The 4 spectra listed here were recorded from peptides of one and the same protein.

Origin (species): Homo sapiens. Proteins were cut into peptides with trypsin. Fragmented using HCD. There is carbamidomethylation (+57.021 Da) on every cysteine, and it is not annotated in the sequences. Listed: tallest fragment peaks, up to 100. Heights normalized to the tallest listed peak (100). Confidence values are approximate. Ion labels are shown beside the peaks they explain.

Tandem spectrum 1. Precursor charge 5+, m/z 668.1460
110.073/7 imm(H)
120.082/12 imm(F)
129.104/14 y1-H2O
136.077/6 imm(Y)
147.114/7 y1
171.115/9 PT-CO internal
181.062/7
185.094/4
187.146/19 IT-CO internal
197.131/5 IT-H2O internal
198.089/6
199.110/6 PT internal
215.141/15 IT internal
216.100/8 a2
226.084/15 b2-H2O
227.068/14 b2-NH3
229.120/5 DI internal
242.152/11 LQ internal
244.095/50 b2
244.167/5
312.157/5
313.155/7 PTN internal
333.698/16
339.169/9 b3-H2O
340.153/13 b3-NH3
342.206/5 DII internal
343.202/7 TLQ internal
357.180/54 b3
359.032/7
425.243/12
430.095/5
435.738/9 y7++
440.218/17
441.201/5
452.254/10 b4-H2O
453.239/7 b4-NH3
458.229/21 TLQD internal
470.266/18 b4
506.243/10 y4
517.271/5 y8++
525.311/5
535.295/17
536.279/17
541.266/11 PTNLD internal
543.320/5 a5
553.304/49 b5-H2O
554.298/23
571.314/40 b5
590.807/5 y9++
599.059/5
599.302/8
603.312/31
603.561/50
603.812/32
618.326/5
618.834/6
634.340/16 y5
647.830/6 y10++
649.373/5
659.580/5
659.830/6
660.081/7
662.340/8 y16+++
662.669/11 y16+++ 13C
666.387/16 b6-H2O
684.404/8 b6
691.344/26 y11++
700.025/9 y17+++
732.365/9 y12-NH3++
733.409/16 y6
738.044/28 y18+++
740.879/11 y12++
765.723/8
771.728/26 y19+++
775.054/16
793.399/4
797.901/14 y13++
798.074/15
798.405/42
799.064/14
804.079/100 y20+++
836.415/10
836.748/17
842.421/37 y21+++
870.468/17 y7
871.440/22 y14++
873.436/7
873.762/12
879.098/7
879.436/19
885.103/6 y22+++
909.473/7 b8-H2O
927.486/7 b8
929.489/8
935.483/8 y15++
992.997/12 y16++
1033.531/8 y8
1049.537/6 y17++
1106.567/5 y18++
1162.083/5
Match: QDIITLQDPTNLDKFNVSNFYHVKNNMK
Estimated confidence: 0.99

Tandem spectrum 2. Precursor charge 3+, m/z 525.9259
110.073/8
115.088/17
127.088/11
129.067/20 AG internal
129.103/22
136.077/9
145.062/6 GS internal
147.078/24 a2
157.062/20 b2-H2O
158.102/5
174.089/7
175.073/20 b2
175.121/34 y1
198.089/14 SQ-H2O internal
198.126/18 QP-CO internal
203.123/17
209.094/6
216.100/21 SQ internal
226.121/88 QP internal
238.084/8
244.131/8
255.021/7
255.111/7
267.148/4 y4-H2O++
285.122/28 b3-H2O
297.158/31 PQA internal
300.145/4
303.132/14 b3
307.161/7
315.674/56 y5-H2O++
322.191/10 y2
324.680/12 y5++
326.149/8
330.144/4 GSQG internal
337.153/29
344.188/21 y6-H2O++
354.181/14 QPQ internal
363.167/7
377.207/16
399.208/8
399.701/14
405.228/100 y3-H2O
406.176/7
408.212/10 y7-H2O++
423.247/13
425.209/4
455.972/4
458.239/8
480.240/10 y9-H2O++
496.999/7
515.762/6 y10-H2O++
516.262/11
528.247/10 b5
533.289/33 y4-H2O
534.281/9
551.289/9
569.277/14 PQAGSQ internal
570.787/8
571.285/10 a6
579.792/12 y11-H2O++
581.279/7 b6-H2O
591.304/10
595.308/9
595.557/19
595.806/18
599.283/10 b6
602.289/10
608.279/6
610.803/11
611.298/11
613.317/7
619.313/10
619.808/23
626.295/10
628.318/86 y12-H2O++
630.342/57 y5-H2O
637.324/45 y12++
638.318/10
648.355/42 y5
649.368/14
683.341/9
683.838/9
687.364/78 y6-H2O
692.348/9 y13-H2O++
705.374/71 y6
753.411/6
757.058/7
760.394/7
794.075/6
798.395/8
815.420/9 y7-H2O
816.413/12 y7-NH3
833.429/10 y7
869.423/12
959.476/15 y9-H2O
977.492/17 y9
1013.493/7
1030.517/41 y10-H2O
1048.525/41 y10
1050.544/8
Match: SSQPQAGSQGPQTFR
Estimated confidence: 0.99

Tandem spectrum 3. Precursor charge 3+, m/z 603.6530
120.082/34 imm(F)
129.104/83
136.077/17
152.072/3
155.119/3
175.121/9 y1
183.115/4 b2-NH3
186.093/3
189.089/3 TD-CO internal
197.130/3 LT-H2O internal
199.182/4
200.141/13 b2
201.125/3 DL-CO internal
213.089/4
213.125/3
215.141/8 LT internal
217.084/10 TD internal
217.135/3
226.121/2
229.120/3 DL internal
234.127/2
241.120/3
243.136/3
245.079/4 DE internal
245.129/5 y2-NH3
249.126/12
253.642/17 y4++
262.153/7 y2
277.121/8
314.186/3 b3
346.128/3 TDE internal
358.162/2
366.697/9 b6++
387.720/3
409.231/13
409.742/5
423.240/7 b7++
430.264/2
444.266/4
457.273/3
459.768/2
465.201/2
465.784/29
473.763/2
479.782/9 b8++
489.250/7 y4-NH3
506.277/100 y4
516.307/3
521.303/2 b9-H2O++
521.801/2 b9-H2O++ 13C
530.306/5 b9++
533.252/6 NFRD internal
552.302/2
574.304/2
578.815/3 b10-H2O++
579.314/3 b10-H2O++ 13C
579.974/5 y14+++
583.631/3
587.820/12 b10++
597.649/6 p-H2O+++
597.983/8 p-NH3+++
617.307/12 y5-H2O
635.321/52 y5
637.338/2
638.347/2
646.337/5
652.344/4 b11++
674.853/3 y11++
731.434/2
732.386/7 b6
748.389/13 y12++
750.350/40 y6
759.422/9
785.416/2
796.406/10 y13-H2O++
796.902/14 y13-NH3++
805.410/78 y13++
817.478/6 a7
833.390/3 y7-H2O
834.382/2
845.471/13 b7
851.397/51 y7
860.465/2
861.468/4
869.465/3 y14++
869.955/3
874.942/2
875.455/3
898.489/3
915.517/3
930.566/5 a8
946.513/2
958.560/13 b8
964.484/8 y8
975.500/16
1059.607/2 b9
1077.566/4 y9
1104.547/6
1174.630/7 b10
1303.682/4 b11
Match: AKNFRDLLTDEPFSR
Estimated confidence: 0.99

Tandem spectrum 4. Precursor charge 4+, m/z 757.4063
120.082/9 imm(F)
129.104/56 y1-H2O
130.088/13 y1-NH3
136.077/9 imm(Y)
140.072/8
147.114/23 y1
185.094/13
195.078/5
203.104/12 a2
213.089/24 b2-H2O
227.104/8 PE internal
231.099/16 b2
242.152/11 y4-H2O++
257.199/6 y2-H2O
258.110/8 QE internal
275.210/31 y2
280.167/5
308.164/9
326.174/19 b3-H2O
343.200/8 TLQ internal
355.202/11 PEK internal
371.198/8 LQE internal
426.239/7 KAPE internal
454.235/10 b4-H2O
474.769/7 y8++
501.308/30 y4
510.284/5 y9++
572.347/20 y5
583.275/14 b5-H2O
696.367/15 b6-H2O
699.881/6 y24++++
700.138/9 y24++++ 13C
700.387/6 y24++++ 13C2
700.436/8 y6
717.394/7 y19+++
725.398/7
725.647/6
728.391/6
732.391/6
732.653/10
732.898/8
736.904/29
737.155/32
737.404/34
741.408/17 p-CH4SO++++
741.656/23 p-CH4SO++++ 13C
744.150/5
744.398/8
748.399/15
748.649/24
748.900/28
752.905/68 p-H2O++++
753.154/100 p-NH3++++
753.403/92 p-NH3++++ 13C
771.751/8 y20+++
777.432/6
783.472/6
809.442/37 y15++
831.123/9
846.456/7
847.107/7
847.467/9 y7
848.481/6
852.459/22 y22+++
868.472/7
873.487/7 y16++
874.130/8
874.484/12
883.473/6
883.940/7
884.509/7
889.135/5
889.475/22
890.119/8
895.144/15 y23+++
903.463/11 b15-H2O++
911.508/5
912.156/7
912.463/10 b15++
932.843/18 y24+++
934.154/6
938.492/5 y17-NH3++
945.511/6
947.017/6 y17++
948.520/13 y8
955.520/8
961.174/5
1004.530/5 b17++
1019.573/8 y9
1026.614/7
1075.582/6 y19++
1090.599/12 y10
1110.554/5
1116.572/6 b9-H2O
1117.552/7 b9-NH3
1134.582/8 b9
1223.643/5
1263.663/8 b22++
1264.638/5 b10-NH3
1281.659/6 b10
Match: ETLQELYKEFKGDEILAATM(+15.99)KAPEKK
Estimated confidence: 0.99

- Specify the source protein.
  RING-type E3 ubiquitin-protein ligase PPIL2 (PPIL2, Q13356).

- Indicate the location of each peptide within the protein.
  AKNFRDLLTDEPFSR (138-152), QDIITLQDPTNLDKFNVSNFYHVKNNMK (153-180), ETLQELYKEFKGDEILAATMKAPEKK (206-231), SSQPQAGSQGPQTFR (463-477).

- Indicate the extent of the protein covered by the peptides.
  Coverage 16% (84/520 residues).